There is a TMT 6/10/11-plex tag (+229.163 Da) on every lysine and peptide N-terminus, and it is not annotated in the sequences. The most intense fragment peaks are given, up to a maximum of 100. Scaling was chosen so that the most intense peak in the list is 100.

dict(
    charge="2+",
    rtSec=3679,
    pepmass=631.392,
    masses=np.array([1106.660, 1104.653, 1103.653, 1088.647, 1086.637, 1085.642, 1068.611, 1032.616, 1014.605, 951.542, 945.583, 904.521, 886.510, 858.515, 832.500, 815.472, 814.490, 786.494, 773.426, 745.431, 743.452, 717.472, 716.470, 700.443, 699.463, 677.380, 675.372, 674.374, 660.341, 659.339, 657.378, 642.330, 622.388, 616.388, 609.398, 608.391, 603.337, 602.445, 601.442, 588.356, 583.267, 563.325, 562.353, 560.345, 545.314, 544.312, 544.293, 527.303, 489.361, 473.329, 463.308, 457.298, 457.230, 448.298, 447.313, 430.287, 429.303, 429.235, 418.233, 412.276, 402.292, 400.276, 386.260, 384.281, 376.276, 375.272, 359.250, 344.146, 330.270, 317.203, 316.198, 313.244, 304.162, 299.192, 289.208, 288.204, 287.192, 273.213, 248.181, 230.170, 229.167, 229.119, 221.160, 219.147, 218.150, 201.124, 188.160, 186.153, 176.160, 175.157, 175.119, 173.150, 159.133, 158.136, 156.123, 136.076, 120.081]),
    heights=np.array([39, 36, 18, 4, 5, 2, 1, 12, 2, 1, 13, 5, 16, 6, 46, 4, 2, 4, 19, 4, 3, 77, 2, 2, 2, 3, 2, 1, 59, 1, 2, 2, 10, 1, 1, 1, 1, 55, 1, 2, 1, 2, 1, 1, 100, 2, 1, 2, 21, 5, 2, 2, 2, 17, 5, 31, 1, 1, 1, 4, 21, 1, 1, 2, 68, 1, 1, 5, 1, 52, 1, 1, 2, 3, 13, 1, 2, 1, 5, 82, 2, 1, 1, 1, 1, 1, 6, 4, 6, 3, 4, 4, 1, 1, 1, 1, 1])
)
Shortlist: {"SIDDIIK": 0.55, "SIDDLIK": 0.15, "SLDDLLK": 0.15, "SLDDIIK": 0.15}
Precursor neutral mass: 1260.769 Da
Peak assignments, assuming the first: 201.124: int(ID-CO) | 229.119: int(ID) | 230.170: whole tag | 289.208: a1 | 317.203: b1 | 344.146: int(IDD) | 359.250: y1-NH3 | 376.276: y1 | 402.292: a2 | 412.276: b2-H2O | 430.287: b2 | 457.230: int(IDDI) | 489.361: y2 | 527.303: b3-H2O | 545.314: b3 | 602.445: y3 | 622.388: parent-H2O++ | 642.330: b4-H2O | 660.341: b4 | 699.463: y4-H2O | 700.443: y4-NH3 | 717.472: y4 | 745.431: a5 | 773.426: b5 | 814.490: y5-H2O | 815.472: y5-NH3 | 832.500: y5 | 858.515: a6 | 886.510: b6 | 945.583: y6

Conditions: Sample: Drosophila melanogaster. Sample conditions: run type: fraction series; strain: w1118; material: thorax (skeletal muscle), male; mixed conditions: age 1 week and 8 weeks; fraction: 15. Proteins were proteolysed with trypsin. Mass spectrometer Orbitrap Fusion, fragmentation HCD.